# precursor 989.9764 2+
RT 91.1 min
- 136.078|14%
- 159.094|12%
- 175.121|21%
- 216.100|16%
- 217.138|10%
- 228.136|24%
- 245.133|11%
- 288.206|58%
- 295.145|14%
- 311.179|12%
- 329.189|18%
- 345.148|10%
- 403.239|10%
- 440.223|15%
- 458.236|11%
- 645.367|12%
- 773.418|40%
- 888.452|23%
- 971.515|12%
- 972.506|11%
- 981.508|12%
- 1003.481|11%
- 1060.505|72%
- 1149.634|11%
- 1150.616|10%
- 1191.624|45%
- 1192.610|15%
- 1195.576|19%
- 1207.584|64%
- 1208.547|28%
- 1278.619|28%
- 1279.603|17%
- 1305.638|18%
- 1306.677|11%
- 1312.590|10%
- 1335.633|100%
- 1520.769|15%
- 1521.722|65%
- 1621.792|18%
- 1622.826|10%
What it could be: {"INTEWGAFGDDGALEDIR": "99%"}
Mods: none
Monoisotopic mass: 1977.9068 Da
Explained intensity: 66%
Backbone bonds with an ion: 14 of 17
Taxon: Homo sapiens
Measured neutral mass: 1977.938 Da
Residues the ladder does not order: I1-N2, G12-A13, L14-E15
Assignments:
1335.633	y13
1060.505	y10
1521.722	y14
1207.584	y11
288.206	y2
773.418	y7
1278.619	y12
228.136	b2
888.452	y8
175.121	y1
329.189	b3
216.100	int NT
440.223	b4-18
645.367	y5
159.094	Imm-W
311.179	b3-18
1003.481	y9
458.236	b4
403.239	y3

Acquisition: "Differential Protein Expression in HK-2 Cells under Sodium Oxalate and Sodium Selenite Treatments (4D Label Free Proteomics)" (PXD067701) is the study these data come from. The sample derives from Homo sapiens. Experimental condition: strain: HK-2; material: cells. The peptides come from proteins digested with trypsin. Peptides were fragmented with HCD and the spectra were recorded on Q Exactive.